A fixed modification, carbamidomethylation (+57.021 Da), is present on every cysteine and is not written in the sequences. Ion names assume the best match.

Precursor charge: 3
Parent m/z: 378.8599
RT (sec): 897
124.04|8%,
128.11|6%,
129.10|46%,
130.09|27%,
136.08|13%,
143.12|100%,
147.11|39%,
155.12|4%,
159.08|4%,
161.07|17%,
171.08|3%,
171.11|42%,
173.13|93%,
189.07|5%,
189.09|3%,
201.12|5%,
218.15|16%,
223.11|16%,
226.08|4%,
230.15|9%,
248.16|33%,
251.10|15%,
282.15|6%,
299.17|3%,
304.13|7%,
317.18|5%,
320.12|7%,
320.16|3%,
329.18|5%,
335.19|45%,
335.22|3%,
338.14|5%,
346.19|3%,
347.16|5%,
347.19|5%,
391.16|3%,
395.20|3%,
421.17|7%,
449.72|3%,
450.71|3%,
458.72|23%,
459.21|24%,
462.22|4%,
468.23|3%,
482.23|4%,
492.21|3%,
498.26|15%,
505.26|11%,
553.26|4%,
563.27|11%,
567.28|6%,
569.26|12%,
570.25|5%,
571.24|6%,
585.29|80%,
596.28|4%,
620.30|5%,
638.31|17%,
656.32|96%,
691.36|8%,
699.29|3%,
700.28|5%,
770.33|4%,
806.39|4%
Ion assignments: y1-H2O (129.10), y1-NH3 (130.09), y1 (147.11), a2 (173.13), b2 (201.12), y2 (218.15), b3 (329.18), y6++ (346.19), y3 (347.19), b8-NH3++ (450.71), y8-H2O++ (458.72), b8++ (459.21), y4 (462.22), y5 (563.27), b6-NH3 (656.32), y6 (691.36), y7 (806.39)
Candidates: {"SIQDKTDEAK": 0.99}
Formula: C46H79N13O20; Calculated mass: 1133.5564 Da; Mass error: +1.3 ppm; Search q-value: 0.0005; Protein: Ankyrin-1-like isoform X1 (LOC113497879, A0A7E5VYS0); Organism: Trichoplusia ni; Neutral mass: 1133.558 Da; Order taken from the database: S1-I2

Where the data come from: The specimen is from Trichoplusia ni. Complexes overexpressed in High Five cells, purified by HisTrap and size-exclusion chromatography; in-solution urea denaturation, DTT/IAA, digestion with trypsin, LysC or AspN (semi-specific N-terminal search); Orbitrap Exploris 480. Experimental condition: strain: High Five cells; material: purified recombinant human UBR4/KCMF1/CALM1 complex with copurified insect proteins; extract: HisTrap affinity and size-exclusion purification. Protein digestion was performed with trypsin. Measured on Orbitrap Exploris 480 (HCD).